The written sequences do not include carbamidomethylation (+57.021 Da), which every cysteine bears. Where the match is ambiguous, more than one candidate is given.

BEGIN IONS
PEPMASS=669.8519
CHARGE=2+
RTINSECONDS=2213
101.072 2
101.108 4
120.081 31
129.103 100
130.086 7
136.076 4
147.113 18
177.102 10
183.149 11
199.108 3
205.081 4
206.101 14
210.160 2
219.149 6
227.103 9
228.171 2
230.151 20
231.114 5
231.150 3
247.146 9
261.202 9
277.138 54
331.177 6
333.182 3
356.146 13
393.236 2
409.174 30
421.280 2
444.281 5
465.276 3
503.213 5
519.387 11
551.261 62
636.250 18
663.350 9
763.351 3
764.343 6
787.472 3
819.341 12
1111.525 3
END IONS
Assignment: KVFVTKPEEFD - likely
Neutral mass: 1337.689 Da
Identified fragments:
| m/z | ion |
|---|---|
| 101.11 | a1 |
| 120.08 | immonium F |
| 210.16 | b2-H2O |
| 228.17 | b2 |
| 465.28 | b8^2+ |
| 636.25 | y5 |
| 764.34 | y6 |
| 1111.53 | y9 |

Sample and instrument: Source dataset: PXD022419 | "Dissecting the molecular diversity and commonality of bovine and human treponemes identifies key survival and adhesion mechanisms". Sample details: material: cell pellet. Proteins were cut into peptides with trypsin. Tandem mass spectra were obtained on Q Exactive.